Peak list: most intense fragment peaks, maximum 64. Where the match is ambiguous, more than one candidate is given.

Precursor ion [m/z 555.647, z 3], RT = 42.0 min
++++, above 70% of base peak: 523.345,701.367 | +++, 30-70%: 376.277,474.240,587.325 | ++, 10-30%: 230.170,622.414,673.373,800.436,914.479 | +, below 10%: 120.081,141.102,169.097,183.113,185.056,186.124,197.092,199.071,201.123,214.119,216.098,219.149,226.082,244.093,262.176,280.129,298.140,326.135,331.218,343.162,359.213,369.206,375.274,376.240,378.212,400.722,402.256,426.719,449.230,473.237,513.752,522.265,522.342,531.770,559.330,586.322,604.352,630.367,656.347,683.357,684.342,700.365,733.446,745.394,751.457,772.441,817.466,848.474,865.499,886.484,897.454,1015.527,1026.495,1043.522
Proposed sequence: (+229.16)-EDLNVNEVFK(+229.16)
Confidence: high
Competing matches: nothing close
Elemental formula: C69[13C]8H123N15[15N]2O23; Calculated mass: 1663.9187 Da; Explained intensity: 89%; Protein match: Ras-related protein Rab-23 (Rab23, D3ZRM5); Protein positions: 154-163; Species: Rattus norvegicus; Precursor neutral mass: 1663.919 Da
Marked peaks: 701.367 b4, 523.345 y2, 474.240 b2, 376.277 y1, 587.325 b3, 800.436 b5, 622.414 y3, 230.170 tag ion, 673.373 a4, 914.479 b6, 120.081 imm(F), 772.441 a5, 1043.522 b7, 226.082 int. NE-H2O, 751.457 y4, 244.093 int. NE, 359.213 b1, 865.499 y5, 559.330 a3, 216.098 int. NE-CO, 1015.527 a7, 214.119 int. NV, 1026.495 b7-NH3, 343.162 int. DLN, 733.446 y4-H2O, 897.454 b6-NH3, 331.218 a1, 886.484 a6, 262.176 y2++, 186.124 int. NV-CO, 684.342 b4-NH3, 683.357 b4-H2O, 848.474 y5-NH3

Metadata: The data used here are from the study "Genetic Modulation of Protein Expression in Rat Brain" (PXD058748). The sample was taken from Rattus norvegicus. Sample conditions: material: whole brain. The enzyme used for digestion was trypsin. Mass spectrometer: Orbitrap Fusion. Fragmentation method: HCD.